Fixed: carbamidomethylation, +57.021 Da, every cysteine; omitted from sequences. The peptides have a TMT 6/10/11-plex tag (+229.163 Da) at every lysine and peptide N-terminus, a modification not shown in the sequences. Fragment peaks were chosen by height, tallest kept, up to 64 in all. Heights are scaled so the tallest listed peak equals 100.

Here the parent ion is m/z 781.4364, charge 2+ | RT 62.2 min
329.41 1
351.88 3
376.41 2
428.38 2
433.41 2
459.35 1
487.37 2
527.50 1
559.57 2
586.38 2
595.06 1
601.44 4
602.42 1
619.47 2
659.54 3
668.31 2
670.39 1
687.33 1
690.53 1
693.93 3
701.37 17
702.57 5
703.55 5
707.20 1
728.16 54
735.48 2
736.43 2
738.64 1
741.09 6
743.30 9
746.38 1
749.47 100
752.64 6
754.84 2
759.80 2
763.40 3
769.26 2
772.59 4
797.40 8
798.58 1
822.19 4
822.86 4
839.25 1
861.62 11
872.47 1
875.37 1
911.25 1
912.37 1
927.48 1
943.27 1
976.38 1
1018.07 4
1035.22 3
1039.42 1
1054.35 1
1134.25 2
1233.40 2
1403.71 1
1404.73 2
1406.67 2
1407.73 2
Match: EQVDPLQM[Oxidation]K
How sure: probable, 90%
Calculated monoisotopic mass: 1560.8587 Da
Mass error: -0.3 ppm
Cleavages seen: 4 of 8
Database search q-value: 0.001
Source protein: Microtubule-actin cross-linking factor 1, isoforms 6/7 (MACF1, O94854)
Location: 1409-1417
Neutral mass: 1560.858 Da
Labelled peaks: 376.41 [y1], 861.62 [y5], 487.37 [b2], 586.38 [b3], 701.37 [b4], 772.59 [p-H2O²⁺]

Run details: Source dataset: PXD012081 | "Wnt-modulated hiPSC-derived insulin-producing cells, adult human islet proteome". Organism: Homo sapiens. Recorded for this sample: run type: fraction series; material: hiPSC-derived pancreatic endocrine cells and adult pancreatic islets (mixed in TMT pool); extract: basic pH reversed-phase peptide fraction. Proteins were cut into peptides with trypsin. Instrument: Orbitrap Fusion (fragmentation by CID). Fragment masses are of low resolution, good to about 0.5 m/z.